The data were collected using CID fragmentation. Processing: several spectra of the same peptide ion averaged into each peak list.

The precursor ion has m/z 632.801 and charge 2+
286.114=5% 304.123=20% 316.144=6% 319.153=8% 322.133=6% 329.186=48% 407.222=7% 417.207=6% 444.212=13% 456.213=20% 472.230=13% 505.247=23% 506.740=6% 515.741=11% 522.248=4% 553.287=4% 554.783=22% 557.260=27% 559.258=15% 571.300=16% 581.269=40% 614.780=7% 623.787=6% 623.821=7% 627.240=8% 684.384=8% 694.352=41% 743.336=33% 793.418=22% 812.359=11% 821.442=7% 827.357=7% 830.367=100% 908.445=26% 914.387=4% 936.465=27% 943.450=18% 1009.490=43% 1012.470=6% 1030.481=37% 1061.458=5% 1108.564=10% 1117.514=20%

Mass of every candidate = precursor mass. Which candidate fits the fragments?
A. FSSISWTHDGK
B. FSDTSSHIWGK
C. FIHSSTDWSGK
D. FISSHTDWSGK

Option A.

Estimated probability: 99%
Identified fragments: 304.12 = b3-H2O | 319.15 = y3 | 322.13 = b3 | 417.21 = b4-H2O | 456.21 = y4 | 472.23 = y8++ | 506.74 = y9-H2O++ | 515.74 = y9++ | 522.25 = b5 | 557.26 = y5 | 559.26 = y10++ | 623.79 = parent-H2O++ | 743.34 = y6 | 812.36 = y7-H2O | 830.37 = y7 | 943.45 = y8 | 1012.47 = y9-H2O | 1030.48 = y9 | 1061.46 = b9 | 1117.51 = y10